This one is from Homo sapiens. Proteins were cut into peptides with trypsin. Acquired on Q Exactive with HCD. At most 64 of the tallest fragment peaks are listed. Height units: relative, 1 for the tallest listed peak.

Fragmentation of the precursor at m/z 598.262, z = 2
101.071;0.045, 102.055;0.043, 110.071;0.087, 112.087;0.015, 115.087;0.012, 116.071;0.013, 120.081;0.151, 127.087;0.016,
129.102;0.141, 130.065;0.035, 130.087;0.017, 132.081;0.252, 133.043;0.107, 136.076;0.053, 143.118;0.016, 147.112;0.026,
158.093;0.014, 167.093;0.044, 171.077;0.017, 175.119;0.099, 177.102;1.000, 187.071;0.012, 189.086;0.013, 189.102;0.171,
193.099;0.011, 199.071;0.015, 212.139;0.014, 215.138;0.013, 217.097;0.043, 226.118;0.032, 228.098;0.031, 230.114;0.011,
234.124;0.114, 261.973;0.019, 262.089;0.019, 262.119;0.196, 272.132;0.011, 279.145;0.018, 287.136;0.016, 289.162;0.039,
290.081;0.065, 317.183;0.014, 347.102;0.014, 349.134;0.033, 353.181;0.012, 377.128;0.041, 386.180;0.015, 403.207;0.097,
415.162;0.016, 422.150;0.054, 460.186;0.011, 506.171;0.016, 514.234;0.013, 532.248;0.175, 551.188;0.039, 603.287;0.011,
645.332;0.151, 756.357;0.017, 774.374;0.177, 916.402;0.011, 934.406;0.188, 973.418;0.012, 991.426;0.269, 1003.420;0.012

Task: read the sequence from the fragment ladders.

The neutral mass is 1194.509 Da for the 2+ precursor at m/z 598.262.

The y ions, taken from the C-terminus, build up from water plus a proton (19.018):
y1 175.119: +156.101 = R
y2 289.162: +114.043 = N
y3 403.207: +114.045 = N
y4 532.248: +129.041 = E
y5 645.332: +113.084 = L/I
y6 774.374: +129.042 = E
y7 934.406: +160.032 = C(+57.02)
y8 991.426: +57.020 = G
Taking the last y ion from MH+ leaves 204.09 = F with the terminal +57.02

Reading the b ions from the N-terminus, with a proton (1.007) as the start:
b2 262.119: +261.112 = a gap, perhaps F + N
b3 422.150: +160.031 = C(+57.02)
b4 551.188: +129.038 = E

Answer: the peptide is (+57.02)-FGC(+57.02)EIENNR, with calculated mass 1194.509 Da. Caveat: nothing in these steps tells L from I.

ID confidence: strong, 85%
Fragment assignments:
a1 177.102
y8 991.426
b2 262.119
y7 934.406
y6 774.374
y4 532.248
imm. F 120.081
y5 645.332
a2 234.124
imm. C(cam) 133.043
y1 175.119
y3 403.207
int C(+57.02)E 290.081
b3 422.150
imm. E 102.055
b4 551.188
y2 289.162
y6-H2O 756.357
imm. R-NH3 112.087
y3-NH3 386.180
int GC(+57.02)E 347.102
y1-NH3 158.093
y4-H2O 514.234
y8-H2O 973.418
int GC(+57.02)EI 460.186
y7-H2O 916.402
y2-NH3 272.132